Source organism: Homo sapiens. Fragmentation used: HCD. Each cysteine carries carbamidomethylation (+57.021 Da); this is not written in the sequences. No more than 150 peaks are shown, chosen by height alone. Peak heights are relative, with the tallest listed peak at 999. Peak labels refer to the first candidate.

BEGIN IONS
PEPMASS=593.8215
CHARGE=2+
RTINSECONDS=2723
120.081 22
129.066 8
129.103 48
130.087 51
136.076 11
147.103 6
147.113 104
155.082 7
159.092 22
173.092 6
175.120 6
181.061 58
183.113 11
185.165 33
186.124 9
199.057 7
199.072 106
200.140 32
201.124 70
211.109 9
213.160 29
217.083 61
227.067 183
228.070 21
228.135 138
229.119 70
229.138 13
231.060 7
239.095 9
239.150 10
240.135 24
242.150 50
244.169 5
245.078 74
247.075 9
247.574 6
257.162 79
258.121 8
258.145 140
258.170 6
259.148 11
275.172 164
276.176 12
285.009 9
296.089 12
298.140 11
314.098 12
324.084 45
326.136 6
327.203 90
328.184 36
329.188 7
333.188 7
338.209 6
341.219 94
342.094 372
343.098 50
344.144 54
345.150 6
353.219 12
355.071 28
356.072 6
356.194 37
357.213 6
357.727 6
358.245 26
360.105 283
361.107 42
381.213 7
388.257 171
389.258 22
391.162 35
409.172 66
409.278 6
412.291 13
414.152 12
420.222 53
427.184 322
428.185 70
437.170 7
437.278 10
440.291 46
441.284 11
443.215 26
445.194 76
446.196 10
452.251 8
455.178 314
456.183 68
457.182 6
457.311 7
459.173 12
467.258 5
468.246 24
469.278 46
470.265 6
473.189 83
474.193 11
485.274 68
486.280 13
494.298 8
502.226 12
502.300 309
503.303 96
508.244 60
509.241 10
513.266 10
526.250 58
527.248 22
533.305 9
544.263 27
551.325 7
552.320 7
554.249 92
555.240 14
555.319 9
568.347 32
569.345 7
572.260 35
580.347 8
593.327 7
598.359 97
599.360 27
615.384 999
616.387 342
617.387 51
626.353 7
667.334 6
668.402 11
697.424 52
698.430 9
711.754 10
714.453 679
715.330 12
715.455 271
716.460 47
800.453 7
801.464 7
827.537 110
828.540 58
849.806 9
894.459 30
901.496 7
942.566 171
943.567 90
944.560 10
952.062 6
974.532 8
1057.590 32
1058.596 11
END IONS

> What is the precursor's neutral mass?
(m/z − 1.00728) × 2 = 1185.628 Da.

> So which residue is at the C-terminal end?
Lysine (K).

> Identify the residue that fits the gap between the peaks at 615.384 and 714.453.
With a residue mass of 99.068, valine (V) matches the gap of 99.069.

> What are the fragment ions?
  147.113 y1
  275.172 y2
  388.257 y3
  502.300 y4
  615.384 y5
  714.453 y6
  357.727 y6^2+
  827.537 y7
  942.566 y8
  1057.590 y9
  245.078 b2
  360.105 b3
  473.189 b4
  572.260 b5
  129.103 y1-18
  130.087 y1-17
  257.162 y2-18
  258.145 y2-17
  485.274 y4-17
  598.359 y5-17
  697.424 y6-17
  227.067 b2-18
  342.094 b3-18
  455.178 b4-18
  554.249 b5-18
  667.334 b6-18
  894.459 b8-18
  217.083 a2
  445.194 a4
  544.263 a5
  185.165 LV-28 internal
  200.140 LN-28 internal
  201.124 DL-28 internal
  213.160 LV internal
  228.135 LN internal
  229.119 DL internal
  231.060 DD internal
  242.150 LQ internal
  327.203 VLN internal
  341.219 LNL internal
  344.144 DDL internal
  356.194 NLQ internal
  440.291 LVLN internal
  443.215 DDLV internal
  469.278 LNLQ internal
  228.070 b2-18 M+1
  229.138 LN internal M+1
  259.148 y2-17 M+1
  276.176 y2 M+1
  343.098 b3-18 M+1
  345.150 DDL internal M+1
  361.107 b3 M+1
  389.258 y3 M+1
  446.196 a4 M+1
  456.183 b4-18 M+1
  457.182 b4-18 M+2
  474.193 b4 M+1
  486.280 y4-17 M+1
  503.303 y4 M+1
  599.360 y5-17 M+1
  616.387 y5 M+1
  617.387 y5 M+2
  698.430 y6-17 M+1
  715.455 y6 M+1
  716.460 y6 M+2
  828.540 y7 M+1
  943.567 y8 M+1
  1058.596 y9 M+1

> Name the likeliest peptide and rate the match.
EDDLVLNLQK - firm, 99%